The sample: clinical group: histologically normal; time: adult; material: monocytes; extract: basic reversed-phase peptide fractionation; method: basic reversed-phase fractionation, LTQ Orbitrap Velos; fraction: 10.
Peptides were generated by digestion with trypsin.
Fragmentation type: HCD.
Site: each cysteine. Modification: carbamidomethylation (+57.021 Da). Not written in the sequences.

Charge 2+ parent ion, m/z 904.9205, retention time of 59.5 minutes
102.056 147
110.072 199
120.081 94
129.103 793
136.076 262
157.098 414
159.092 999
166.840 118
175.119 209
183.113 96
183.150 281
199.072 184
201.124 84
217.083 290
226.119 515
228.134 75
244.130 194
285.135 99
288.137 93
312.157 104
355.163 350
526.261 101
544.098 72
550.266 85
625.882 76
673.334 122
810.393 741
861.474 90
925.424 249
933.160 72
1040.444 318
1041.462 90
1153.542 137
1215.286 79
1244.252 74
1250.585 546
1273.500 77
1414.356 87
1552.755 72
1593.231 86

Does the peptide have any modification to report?
Modified: yes (carbamylation on the N-terminus).

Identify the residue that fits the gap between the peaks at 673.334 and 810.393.
They sit 137.059 apart, and that matches histidine (H) (residue mass 137.059).

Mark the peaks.
175.119	y1 +R
526.261	y4 +TYS
673.334	y5 +F
810.393	y6 +H
925.424	y7 +D
1040.444	y8 +D
1153.542	y9 +I
1250.585	y10 +P
157.098	b1 +[Carbamyl]-I
244.130	b2 +S
226.119	b2-H2O
355.163	b3-H2O
129.103	a1
199.072	internal SE-H2O
217.083	internal SE
285.135	internal HF
102.056	imm(E)
110.072	imm(H)
120.081	imm(F)
136.076	imm(Y)
159.092	imm(W)

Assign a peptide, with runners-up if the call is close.
[Carbamyl]-ISEWPIDDHFTYSR
Estimated probability: 99%

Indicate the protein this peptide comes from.
Lymphocyte antigen 75 (LY75, O60449), residues 877 to 890.

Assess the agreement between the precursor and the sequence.
Using the theoretical m/z of 904.9156, one obtains an error of +5.5 ppm.

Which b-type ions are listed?
b1 and b2.

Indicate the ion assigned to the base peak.
At m/z 159.092 the ion is imm(W), which denotes the immonium ion of tryptophan.